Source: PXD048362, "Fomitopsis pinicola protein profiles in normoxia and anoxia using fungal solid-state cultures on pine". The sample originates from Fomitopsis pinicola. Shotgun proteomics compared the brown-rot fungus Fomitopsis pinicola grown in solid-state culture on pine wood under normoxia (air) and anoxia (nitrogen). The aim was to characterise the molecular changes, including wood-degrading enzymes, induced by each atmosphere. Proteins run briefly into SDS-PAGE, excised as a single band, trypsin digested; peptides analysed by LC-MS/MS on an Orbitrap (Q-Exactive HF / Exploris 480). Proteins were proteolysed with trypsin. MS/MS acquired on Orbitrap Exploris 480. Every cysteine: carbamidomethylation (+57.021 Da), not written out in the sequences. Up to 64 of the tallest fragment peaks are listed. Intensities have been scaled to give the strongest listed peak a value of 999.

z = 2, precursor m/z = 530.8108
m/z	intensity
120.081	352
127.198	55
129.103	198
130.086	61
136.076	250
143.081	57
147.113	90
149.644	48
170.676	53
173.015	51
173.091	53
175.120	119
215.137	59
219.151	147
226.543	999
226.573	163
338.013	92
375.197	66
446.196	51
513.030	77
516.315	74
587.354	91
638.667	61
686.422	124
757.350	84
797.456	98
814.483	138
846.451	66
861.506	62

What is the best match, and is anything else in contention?
FVQVAEVLR (confidence 99%)

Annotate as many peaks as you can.
y1 at 175.120, y4 at 516.315, y5 at 587.354, y6 at 686.422, y7 at 814.483, y7-NH3 at 797.456, a2 at 219.151, imm(F) at 120.081